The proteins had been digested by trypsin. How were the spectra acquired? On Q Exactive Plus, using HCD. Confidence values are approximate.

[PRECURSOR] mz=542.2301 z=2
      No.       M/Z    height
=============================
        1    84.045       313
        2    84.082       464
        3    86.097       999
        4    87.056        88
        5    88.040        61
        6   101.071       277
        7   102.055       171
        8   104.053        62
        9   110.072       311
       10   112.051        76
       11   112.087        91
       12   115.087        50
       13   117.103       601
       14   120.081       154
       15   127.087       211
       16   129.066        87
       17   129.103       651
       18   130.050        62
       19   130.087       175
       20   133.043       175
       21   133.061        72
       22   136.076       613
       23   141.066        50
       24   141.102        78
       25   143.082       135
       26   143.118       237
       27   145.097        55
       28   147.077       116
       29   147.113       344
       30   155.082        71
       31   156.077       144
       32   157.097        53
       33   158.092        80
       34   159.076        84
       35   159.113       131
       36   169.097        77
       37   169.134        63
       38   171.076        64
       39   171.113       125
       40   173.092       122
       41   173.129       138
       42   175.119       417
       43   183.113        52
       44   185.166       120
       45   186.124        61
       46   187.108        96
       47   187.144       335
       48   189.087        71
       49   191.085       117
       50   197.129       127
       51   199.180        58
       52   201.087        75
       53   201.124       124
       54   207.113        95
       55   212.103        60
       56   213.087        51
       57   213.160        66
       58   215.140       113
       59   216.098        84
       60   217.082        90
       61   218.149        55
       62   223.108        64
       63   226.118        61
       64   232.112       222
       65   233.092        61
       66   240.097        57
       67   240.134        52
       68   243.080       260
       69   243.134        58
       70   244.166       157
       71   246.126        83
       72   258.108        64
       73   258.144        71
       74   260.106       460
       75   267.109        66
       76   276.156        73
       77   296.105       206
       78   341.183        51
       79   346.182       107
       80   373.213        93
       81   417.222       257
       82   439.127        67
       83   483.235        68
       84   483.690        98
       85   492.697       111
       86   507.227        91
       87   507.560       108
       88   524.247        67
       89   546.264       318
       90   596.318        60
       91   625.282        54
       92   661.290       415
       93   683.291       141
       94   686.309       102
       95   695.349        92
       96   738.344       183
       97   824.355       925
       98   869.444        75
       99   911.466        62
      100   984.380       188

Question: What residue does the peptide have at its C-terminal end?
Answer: Arginine (R)

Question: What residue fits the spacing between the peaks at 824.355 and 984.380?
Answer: The gap equals 160.025 and corresponds to cysteine (C) with carbamidomethylation, which has a residue mass of 160.031.

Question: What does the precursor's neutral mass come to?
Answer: Applying (m/z − 1.00728) × 2 yields 1082.446 Da.

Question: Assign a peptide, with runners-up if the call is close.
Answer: VC[+57.0215]YDEAGNR (secure)

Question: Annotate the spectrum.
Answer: y1 (175.119), y3 (346.182), y4 (417.222), y5 (546.264), y6 (661.290), y7 (824.355), y8 (984.380), y8^2 (492.697), b2 (260.106), y1-17 (158.092), y8-18^2 (483.690), a2 (232.112), int EAG-18 (240.097), int EAG (258.108), int C[+57.0215]YD (439.127), imm E-18 (84.045), imm N (87.056), imm D (88.040), imm E (102.055), imm R-17 (112.087), imm C(cam) (133.043), imm Y (136.076)